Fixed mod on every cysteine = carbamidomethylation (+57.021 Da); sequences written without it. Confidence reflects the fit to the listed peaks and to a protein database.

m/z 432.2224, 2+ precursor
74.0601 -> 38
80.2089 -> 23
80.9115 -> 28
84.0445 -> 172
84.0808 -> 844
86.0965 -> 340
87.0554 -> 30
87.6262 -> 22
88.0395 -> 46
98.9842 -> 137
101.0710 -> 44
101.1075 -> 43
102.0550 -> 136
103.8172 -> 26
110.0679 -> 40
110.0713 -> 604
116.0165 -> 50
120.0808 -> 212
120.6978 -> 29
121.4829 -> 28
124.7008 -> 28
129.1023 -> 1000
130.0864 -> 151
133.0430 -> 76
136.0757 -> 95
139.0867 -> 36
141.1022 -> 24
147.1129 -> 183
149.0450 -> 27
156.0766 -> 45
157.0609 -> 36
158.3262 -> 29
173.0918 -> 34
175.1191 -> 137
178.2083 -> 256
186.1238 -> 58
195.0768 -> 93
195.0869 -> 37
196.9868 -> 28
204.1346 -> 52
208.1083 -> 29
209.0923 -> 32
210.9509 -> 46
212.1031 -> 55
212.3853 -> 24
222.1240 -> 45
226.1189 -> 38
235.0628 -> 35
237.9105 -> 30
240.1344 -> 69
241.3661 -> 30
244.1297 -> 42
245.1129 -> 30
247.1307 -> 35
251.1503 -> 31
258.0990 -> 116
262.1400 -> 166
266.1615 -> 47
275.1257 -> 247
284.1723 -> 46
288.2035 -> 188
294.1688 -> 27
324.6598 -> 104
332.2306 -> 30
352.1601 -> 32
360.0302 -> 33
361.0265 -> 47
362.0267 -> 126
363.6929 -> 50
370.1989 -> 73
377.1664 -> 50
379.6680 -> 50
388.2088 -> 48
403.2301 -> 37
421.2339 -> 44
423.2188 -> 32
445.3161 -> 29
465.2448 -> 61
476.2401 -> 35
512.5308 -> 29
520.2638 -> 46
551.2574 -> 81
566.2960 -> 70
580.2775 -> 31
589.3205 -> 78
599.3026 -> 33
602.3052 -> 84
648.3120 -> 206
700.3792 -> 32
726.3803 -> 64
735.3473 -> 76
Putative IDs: unidentified

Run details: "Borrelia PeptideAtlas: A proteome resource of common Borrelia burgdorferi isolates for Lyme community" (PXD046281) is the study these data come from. Material from Borreliella burgdorferi was analysed. Proteome resource for common Borrelia burgdorferi isolates, built from total proteome, secretome and membrane proteome datasets of laboratory and infective isolates grown under different conditions. These runs cover B31 in stationary phase, surface-biotinylated membrane proteome of B31-5A4, and a high pH fractionated total proteome of B31-5A4. Recorded for this sample: run type: fraction series; strain: B31-5A4; extract: total proteome, high pH reversed-phase fractionation; fraction: fraction 11.